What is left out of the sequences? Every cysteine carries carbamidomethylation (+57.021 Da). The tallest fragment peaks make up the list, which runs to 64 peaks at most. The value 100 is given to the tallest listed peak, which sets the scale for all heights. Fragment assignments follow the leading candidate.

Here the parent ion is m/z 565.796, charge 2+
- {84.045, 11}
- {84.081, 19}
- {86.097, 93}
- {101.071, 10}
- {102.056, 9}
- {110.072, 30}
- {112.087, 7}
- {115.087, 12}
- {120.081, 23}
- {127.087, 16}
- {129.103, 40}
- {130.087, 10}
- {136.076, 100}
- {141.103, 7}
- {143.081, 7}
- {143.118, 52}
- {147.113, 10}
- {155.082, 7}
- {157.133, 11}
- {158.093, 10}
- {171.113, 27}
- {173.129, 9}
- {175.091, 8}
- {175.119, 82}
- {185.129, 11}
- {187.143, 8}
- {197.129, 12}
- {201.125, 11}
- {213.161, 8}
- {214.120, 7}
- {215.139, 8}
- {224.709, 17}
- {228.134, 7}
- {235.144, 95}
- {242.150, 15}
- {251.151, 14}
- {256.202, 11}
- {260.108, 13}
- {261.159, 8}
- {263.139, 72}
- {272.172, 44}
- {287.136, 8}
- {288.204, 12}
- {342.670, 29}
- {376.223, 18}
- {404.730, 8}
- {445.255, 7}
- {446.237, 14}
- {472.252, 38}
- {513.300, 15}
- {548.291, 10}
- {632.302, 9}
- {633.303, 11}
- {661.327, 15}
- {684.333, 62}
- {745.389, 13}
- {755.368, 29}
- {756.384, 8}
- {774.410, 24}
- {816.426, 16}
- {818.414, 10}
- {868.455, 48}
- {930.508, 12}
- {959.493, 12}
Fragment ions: E-18 immonium at 84.05, L/I immonium at 86.10, E immonium at 102.06, R-17 immonium at 112.09, Y immonium at 136.08, internal-LA-28 at 157.13, y1-17 at 158.09, y1 at 175.12, internal-LA at 185.13, internal-VL at 213.16, a2 at 235.14, b2 at 263.14, y2 at 272.17, y6^2 at 342.67, b3 at 376.22, y4 at 472.25, y6 at 684.33, y7 at 755.37, y8 at 868.46
Top hit: YVLAPDAEPR [99%]
Modifications: none | Calculated mass: 1129.5768 Da | Share of listed intensity explained: 56% | Backbone bonds with an ion: 6 of 9 | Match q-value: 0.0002 | Protein's organism: Streptomyces peucetius | Residues the ladder does not order: Y1-V2, P5-D6, A7-E8

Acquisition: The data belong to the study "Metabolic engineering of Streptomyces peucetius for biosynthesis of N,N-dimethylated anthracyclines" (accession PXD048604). In terms of species, the sample is from Streptomyces peucetius subsp. caesius. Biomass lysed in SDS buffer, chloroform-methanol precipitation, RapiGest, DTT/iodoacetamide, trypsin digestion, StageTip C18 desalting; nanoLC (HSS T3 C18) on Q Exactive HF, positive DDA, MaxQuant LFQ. Cleavage enzyme: trypsin. Spectra were recorded on Q Exactive HF using HCD fragmentation.